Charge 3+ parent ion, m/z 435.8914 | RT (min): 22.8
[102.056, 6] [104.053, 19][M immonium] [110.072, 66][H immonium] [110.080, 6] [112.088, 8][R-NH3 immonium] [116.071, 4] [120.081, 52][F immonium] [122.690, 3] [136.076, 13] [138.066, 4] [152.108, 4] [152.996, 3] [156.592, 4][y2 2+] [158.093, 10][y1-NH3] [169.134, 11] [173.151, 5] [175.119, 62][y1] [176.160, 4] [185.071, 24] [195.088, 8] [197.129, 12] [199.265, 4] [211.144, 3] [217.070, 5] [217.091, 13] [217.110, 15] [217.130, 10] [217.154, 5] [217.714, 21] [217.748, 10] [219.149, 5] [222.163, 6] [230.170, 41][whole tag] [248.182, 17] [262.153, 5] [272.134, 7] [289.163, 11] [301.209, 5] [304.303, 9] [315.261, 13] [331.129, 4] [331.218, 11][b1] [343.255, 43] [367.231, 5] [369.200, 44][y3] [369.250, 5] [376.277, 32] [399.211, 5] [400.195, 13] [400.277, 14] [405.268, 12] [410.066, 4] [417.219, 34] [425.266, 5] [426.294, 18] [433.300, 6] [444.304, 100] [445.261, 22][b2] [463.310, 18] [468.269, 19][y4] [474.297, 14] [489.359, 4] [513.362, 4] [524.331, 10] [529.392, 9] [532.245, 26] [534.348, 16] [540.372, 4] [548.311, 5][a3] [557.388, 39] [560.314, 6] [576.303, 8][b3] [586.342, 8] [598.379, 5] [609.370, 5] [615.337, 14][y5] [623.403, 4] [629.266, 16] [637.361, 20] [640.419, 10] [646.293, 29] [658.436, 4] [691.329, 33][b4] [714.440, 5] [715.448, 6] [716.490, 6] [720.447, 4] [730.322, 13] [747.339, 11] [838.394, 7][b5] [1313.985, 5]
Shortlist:
#1 [TMT6plex]-TNMDFVGHR (high)
Formula: C53[13C]4H89N16[15N]O16S; Theoretical neutral mass: 1304.6498 Da; Mass error: +1.9 ppm; Share of listed intensity explained: 33%; Bond coverage: 8 of 8; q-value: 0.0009; Order not shown by the fragments: none

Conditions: The sample was obtained from Rattus norvegicus. Conditions of this sample: material: adenohypophysis; multiplexed conditions: negative control and GnRH (gonadorelin) treated. Enzymatic digestion was performed using trypsin. Instrument and fragmentation method: Q Exactive HF, HCD.